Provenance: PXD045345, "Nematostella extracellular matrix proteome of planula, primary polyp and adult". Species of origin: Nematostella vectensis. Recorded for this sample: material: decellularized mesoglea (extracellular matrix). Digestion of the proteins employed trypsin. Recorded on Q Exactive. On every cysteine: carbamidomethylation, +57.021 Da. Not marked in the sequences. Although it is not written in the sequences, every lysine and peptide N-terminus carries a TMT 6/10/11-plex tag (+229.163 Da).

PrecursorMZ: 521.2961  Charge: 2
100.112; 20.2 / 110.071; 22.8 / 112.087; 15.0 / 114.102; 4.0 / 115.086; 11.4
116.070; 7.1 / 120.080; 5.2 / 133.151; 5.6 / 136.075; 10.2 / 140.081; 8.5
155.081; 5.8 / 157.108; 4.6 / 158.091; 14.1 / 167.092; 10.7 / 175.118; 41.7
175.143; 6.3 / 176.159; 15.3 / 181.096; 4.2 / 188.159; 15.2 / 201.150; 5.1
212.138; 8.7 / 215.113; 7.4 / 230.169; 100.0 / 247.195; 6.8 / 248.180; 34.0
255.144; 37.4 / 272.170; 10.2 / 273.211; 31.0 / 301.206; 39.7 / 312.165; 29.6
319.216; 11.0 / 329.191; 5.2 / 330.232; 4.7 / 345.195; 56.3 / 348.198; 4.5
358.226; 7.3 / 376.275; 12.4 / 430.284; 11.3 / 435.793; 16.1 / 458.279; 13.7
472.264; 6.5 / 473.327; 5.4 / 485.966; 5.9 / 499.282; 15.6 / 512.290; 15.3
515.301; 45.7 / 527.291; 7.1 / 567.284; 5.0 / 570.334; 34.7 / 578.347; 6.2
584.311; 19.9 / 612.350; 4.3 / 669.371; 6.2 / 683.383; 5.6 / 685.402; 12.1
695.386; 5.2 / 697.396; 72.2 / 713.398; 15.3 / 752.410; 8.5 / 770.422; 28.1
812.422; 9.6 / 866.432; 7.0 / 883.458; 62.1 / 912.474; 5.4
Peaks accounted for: y1 +R = 175.118, y2 +P = 272.170, y3 +G = 329.191, y5 +PT = 527.291, y6 +G = 584.311, y7 +I = 697.396, b1 +D = 345.195, b2 +I = 458.279, b3 +G = 515.301, b4 +P = 612.350, b5 +T = 713.398, b6 +G = 770.422, y1-H2O = 157.108, y1-NH3 = 158.091, y2-NH3 = 255.144, y3-NH3 = 312.165, y6-NH3 = 567.284, b5-H2O = 695.386, b6-H2O = 752.410, a2 = 430.284, a5 = 685.402, precursor-H2O²⁺ = 512.290, int(GP) = 155.081, R-NH3 immonium = 112.087, whole tag = 230.169
Interpretation: DIGPTGPR (secure)
Precursor error: -3.9 ppm
Bond coverage: 7 of 7
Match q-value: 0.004
Neutral mass: 1040.578 Da
Residues whose order the peaks leave open: none